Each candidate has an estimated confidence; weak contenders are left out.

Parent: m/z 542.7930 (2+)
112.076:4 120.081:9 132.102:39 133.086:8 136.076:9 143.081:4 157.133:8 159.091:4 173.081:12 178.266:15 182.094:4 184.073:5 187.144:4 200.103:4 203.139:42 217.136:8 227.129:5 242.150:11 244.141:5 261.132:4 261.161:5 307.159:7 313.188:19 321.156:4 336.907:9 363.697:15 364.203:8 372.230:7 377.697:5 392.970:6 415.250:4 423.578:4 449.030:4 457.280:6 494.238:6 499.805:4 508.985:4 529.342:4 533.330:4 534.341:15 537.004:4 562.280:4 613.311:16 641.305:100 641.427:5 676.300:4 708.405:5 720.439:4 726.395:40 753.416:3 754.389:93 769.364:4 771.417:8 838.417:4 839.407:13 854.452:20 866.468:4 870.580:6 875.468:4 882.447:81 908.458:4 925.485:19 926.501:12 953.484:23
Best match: SRYSFIQAL
Match probability: 0.99
Not ruled out: none
Chemical formula: C50H77N13O14
Monoisotopic mass: 1083.5713 Da
Error: +0.1 ppm
Explained intensity: 67%
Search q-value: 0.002
Protein's organism: Homo sapiens
Stretches of unproven order: S1-R2, Y3-S4
Fragment ions: 132.102 = y1, 203.139 = y2, 244.141 = b2, 494.238 = b4, 641.305 = b5, 321.156 = b5²⁺, 754.389 = b6, 377.697 = b6²⁺, 882.447 = b7, 953.484 = b8, 313.188 = y3-H2O, 613.311 = a5, 726.395 = a6, 854.452 = a7, 925.485 = a8, 200.103 = QA internal, 242.150 = IQ internal, 261.161 = FI internal, 120.081 = immonium F, 136.076 = immonium Y

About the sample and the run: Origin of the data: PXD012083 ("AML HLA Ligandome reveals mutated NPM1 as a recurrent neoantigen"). Biological source: Homo sapiens. The sample: clinical group: acute myeloid leukemia; extract: HLA-bound peptides (immunoprecipitation). The spectra come from peptides that were not subjected to protease digestion. Fragmentation mode: HCD.